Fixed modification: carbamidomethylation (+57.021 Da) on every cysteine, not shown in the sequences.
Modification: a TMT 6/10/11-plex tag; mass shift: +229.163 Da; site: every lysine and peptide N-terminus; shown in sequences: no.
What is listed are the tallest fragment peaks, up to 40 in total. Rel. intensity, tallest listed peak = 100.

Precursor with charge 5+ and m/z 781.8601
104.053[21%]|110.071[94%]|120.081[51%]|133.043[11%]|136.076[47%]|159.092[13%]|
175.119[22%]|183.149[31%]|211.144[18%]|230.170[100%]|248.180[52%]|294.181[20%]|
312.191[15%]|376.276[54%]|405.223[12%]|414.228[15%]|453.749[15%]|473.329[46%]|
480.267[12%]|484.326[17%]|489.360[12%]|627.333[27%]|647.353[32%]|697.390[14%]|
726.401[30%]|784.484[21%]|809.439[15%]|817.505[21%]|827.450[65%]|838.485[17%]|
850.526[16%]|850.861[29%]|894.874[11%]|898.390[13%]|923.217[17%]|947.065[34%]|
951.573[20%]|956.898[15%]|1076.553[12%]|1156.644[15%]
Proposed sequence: YSFVTPLTSMVVTKPLGETTDVLHKPK
Estimated confidence: confident, 99%
Order not fixed by the main ion series: Y1-S2, P6-L7, S9-M10, T13-K14, P15-L23, H24-K25
What each peak is: 104.053 imm(M), 110.071 imm(H), 120.081 imm(F), 136.076 imm(Y), 183.149 int(PL-CO), 211.144 int(PL), 230.170 cleaved tag, 294.181 int(TPL-H2O), 312.191 int(TPL), 376.276 y_1, 473.329 y_2, 480.267 b_2, 484.326 y_4 2+, 627.333 b_3, 726.401 b_4, 784.484 y_15 3+, 809.439 b_5-H2O, 817.505 y_16 3+, 827.450 b_5, 850.526 y_17 3+, 850.861 y_17 3+ 13C, 923.217 y_19 3+, 947.065 y_13 2+, 956.898 y_20 3+

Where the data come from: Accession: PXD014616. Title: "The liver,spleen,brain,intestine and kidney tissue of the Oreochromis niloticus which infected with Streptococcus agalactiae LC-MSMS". Derived from Oreochromis niloticus niloticus. Tissue lysis in urea/SDS, reduction, alkylation, trypsin digestion, TMT labelling, pooling, high-pH reversed-phase fractionation, then nanoLC C18 with Q Exactive MS/MS (m/z 350-1300). Sample conditions: fraction: 10. Digest: trypsin. Spectra were acquired by HCD fragmentation; the instrument was Q Exactive.